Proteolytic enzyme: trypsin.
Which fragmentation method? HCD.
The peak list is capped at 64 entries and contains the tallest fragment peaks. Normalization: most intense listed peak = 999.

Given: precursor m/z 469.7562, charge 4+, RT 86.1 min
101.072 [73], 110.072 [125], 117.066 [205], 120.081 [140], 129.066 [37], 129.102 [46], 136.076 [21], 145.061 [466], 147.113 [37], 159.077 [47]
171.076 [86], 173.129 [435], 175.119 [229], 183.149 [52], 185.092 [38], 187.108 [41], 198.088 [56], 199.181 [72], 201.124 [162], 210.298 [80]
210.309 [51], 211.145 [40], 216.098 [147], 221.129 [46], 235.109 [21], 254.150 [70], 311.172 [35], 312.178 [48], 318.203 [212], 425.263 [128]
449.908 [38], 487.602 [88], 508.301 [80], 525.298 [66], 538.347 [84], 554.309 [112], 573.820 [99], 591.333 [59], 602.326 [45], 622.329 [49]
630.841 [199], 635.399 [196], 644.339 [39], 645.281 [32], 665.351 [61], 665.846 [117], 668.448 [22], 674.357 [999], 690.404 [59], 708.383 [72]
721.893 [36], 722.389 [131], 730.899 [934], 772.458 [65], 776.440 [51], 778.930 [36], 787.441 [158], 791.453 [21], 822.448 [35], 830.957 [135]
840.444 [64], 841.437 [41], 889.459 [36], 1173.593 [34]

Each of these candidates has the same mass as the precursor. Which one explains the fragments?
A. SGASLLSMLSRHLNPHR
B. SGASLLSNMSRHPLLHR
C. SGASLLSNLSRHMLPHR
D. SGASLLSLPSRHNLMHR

SGASLLSNMSRHPLLHR, option B.

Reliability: firm
Annotated peaks: 101.072 GA-CO internal, 110.072 Imm-H, 117.066 a2, 129.066 GA internal, 145.061 b2, 159.077 AS internal, 173.129 SL-CO internal, 175.119 y1, 183.149 PL-CO internal, 198.088 b3-H2O, 201.124 SL internal, 211.145 PL internal, 216.098 b3, 312.178 y2, 318.203 y5^2, 425.263 y3, 449.908 y11^3, 487.602 y12^3, 508.301 y8^2, 525.298 y13^3, 538.347 y4, 554.309 y14^3, 573.820 y9^2, 622.329 y10-NH3^2, 630.841 y10^2, 635.399 y5, 665.351 y11-H2O^2, 665.846 y11-NH3^2, 674.357 y11^2, 721.893 y12-H2O^2, 722.389 y12-NH3^2, 730.899 y12^2, 772.458 y6, 778.930 y13-NH3^2, 787.441 y13^2, 822.448 y14-NH3^2, 830.957 y14^2